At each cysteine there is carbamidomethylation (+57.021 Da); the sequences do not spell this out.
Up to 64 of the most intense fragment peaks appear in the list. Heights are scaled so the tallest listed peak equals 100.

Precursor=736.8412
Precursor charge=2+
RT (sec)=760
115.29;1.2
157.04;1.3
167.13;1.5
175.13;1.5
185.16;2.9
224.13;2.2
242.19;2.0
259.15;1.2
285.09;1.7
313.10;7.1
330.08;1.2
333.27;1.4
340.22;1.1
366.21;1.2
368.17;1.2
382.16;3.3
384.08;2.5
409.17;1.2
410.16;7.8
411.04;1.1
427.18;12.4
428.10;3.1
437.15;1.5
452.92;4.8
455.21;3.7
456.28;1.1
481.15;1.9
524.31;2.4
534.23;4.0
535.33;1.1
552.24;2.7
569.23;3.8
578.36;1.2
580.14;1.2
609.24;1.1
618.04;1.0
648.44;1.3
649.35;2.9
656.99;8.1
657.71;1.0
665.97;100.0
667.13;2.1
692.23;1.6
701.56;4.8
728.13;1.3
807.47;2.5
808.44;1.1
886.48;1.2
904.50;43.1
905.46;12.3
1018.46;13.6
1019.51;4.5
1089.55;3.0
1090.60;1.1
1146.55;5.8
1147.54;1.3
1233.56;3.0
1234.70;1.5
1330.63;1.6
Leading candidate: AAPSGANPASDNSGTR
Reliability: 99%
Competing matches: -
Molecular formula: C57H93N21O25
Error: +1.8 ppm
Share of listed intensity explained: 77%
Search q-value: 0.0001
Residues whose order the peaks leave open: P8-D11, N12-T15
Explained peaks: 175.13 y1; 384.08 b5; 427.18 a6; 452.92 y9^2+; 455.21 b6; 456.28 b6 13C; 534.23 y5; 535.33 y5 13C; 552.24 b7-NH3; 569.23 b7; 656.99 y14-H2O^2+; 665.97 y14^2+; 701.56 y15^2+; 904.50 y9; 905.46 y9 13C; 1018.46 y10; 1019.51 y10 13C; 1089.55 y11; 1090.60 y11 13C; 1146.55 y12; 1147.54 y12 13C; 1233.56 y13; 1234.70 y13 13C

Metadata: The sample was taken from Methylorubrum extorquens PA1. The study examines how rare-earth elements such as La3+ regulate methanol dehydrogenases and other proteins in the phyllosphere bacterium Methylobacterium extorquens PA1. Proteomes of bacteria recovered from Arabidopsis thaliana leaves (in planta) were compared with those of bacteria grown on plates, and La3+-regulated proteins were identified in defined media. Cleaved with trypsin. The instrument was Orbitrap Fusion, and the fragmentation method was HCD. MS2 resolution: low (0.5 m/z tolerance).